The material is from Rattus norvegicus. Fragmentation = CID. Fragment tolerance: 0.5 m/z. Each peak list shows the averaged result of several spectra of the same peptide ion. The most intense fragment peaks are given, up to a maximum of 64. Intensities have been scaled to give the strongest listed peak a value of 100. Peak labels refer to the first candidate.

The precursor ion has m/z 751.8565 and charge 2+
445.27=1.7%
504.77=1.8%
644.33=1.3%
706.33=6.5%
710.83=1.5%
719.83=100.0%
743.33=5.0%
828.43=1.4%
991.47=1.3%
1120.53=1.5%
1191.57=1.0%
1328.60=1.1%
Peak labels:
- y3, 445.27
- b11, 1328.60
Leading candidate: M[Oxidation]FAEYLASENRR
Confidence: 90%
Other contenders: none
Chemical formula: C64H99N19O21S
Matched intensity: 2%
Bond coverage: 2 of 11